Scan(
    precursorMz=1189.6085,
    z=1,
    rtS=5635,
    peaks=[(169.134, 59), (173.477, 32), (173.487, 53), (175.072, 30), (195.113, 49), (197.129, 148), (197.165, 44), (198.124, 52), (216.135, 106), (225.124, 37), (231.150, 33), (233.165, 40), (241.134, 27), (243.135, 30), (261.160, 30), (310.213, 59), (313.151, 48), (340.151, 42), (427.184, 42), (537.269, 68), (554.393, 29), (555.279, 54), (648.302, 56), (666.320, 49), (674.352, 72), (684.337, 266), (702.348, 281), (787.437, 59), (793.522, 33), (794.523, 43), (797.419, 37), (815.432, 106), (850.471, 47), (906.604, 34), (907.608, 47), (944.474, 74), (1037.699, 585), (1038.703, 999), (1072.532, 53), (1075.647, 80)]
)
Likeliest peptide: [Gln->pyro-Glu]-QLDSKFLEQV
Reliability: 99%
Competing matches: n/a
Mods: cyclisation to pyroglutamate on the N-terminus; Elemental formula: C54H84N12O18; Calculated monoisotopic mass: 1188.6027 Da; Precursor error: -1.2 ppm; Bonds covered: 8 of 9; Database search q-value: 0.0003; Source protein: Signal transducer and activator of transcription 1-alpha/beta (STAT1, P42224); Protein positions: 9-18; Measured neutral mass: 1188.601 Da; Residues whose order the peaks leave open: Q1-L2
Matched peaks: a2 = 197.129 | b2 = 225.124 | b3 = 340.151 | b4 = 427.184 | b5-H2O = 537.269 | b5 = 555.279 | a6 = 674.352 | b6-H2O = 684.337 | b6 = 702.348 | a7 = 787.437 | b7-H2O = 797.419 | b7 = 815.432 | y7 = 850.471 | b8 = 944.474 | b9 = 1072.532

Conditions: This sample is of Homo sapiens origin. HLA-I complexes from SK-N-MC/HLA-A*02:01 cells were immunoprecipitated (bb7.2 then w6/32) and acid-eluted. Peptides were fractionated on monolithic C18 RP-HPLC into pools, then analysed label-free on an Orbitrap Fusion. Recorded for this sample: run type: fraction series; strain: SK-N-MC expressing HLA-A*02:01; material: cells; health: Ewing sarcoma; treatment: interferon gamma; dose: 100 IU/mL; time: 24 h; extract: HLA class I peptides (bb7.2 immunoprecipitation); fraction: 2. Prep note: protease digestion skipped. Acquisition: HCD on Orbitrap Fusion.